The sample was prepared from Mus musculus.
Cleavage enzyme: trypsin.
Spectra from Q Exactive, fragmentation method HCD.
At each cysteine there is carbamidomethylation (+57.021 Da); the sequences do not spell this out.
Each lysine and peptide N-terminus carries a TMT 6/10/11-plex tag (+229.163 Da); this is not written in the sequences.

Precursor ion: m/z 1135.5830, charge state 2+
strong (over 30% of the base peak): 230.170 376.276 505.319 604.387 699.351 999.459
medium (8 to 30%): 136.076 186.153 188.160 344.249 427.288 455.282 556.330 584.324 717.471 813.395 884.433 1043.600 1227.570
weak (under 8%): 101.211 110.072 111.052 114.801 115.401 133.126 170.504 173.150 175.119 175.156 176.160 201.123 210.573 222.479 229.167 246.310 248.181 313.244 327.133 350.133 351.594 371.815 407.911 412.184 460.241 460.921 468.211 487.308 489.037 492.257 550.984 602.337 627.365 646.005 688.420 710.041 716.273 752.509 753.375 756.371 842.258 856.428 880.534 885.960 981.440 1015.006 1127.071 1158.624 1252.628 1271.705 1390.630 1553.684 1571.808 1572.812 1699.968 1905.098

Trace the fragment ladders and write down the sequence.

The precursor ion (m/z 1135.5830, charge 2+) has a neutral mass of 2269.151 Da.

Take water plus a proton (19.018) as the start and read the y series from the C-terminus:
y1 376.276: +357.258 = K(+229.16)
y2 505.319: +129.043 = E
y3 604.387: +99.068 = V
y4 717.471: +113.084 = L/I
y5 880.534: +163.063 = Y
y6 1043.600: +163.066 = Y
y7 1158.624: +115.024 = D
y8 1271.705: +113.081 = L/I
y? 1571.808: +300.103 = a gap consistent with H + Y, or N + W
From the end of the y ladder to the whole peptide (MH+): 698.35 = a gap, left open

The b series is read from the N-terminus and starts from a proton (1.007):
b2 455.282: +454.275 = a gap consistent with P + Q, after taking off the terminal +229.16
b3 584.324: +129.042 = E
b4 699.351: +115.027 = D
b5 756.371: +57.020 = G
b6 813.395: +57.024 = G
b7 884.433: +71.038 = A
b8 999.459: +115.026 = D
b10 1227.570: +228.111 = a gap consistent with D + L/I, or E + V, or M + P
b11 1390.630: +163.060 = Y
b12 1553.684: +163.054 = Y

From these steps alone: <454.275>EDGGADLDYYLVEK. L stands for leucine or isoleucine, which have the same mass.

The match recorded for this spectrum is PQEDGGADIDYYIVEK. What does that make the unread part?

454.275 Da is [TMT6plex]-PQ, whose residues add up to 454.274.
Calculated mass 2269.152 Da; observed 2269.151 Da.

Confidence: confident
Fragment annotation: y1 +K (376.276) | y2 +E (505.319) | y3 +V (604.387) | y4 +I (717.471) | y5 +Y (880.534) | y6 +Y (1043.600) | y7 +D (1158.624) | y8 +I (1271.705) | y12 (1571.808) | b2 +PQ (455.282) | b3 +E (584.324) | b4 +D (699.351) | b5 +G (756.371) | b6 +G (813.395) | b7 +A (884.433) | b8 +D (999.459) | b10 +ID (1227.570) | b11 +Y (1390.630) | b12 +Y (1553.684) | y2-H2O (487.308) | b8-H2O (981.440) | a2 (427.288) | a3 (556.330) | parent-NH3^2+ (1127.071) | int. YY (327.133) | immonium Y (136.076) | cleaved tag (230.170)